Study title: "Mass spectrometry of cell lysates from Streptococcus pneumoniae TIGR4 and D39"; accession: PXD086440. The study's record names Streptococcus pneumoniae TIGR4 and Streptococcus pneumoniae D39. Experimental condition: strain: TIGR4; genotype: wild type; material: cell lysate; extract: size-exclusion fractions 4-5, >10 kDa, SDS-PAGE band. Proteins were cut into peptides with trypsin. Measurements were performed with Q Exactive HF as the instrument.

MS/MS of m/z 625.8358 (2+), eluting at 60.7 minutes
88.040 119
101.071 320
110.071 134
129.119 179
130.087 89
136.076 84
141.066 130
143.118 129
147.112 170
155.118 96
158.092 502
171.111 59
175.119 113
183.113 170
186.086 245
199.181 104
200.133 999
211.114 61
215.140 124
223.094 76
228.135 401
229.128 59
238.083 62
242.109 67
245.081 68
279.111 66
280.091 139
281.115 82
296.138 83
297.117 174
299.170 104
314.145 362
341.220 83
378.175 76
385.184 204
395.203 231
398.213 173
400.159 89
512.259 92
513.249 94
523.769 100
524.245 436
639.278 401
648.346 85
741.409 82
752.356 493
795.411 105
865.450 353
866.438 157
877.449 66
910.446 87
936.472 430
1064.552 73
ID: NLIDFHINHK
Confidence: 90%
Modified residues: none; Mass error: +0.2 ppm; Share of listed intensity explained: 15%; From protein: Bifunctional protein GlmU (glmU, Q04KU2); Observed mass: 1249.657 Da; Stretches of unproven order: N1-L2, H6-I7, N8-H9
Identified fragments:
  147.11 y1
  398.21 y3
  648.35 y5
  795.41 y6
  910.45 y7
  228.14 b2
  341.22 b3
  130.09 y1-NH3
  88.04 imm(D)
  110.07 imm(H)